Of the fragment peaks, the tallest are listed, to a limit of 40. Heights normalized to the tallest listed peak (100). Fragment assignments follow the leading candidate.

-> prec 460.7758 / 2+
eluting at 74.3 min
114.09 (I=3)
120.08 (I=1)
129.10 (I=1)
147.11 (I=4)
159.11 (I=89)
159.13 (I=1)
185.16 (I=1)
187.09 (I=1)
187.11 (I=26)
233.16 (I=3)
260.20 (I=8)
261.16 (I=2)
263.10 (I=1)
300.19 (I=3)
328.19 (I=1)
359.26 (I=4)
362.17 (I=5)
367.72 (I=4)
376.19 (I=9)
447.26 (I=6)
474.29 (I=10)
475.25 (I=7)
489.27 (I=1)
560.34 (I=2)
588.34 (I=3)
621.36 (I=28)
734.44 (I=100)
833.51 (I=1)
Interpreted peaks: 120.08: imm. F; 129.10: y1-H2O; 147.11: y1; 159.11: a2; 187.11: b2; 233.16: internal-LF-CO; 260.20: y2; 261.16: internal-LF; 263.10: internal-FD; 300.19: b3; 328.19: internal-DVL; 359.26: y3; 362.17: internal-FDV; 367.72: y6^2+; 376.19: internal-LFD; 447.26: b4; 474.29: y4; 475.25: internal-VLFD; 621.36: y5; 734.44: y6; 833.51: y7
Top hit: SVLFDVLK
Match confidence: 0.99
Modified residues: none | Chemical formula: C44H73N9O12 | Monoisotopic mass: 919.5379 Da | Precursor mass error: -0.9 ppm | Matched intensity: 96% | Backbone bonds with an ion: 7 of 7 | Measured neutral mass: 919.537 Da | Order not fixed by the main ion series: none

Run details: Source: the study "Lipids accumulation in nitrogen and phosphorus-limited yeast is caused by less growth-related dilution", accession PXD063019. The study covers Yarrowia lipolytica and Rhodotorula toruloides. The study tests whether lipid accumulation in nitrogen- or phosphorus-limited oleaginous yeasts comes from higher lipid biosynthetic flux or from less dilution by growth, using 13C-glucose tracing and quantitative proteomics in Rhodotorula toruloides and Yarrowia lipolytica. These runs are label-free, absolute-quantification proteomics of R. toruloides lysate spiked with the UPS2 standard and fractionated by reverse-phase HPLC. Recorded for this sample: strain: IFO0880; material: cells; method: label-free data-dependent acquisition, Orbitrap Fusion Lumos. Enzyme used for proteolysis: trypsin. Which fragmentation method? HCD.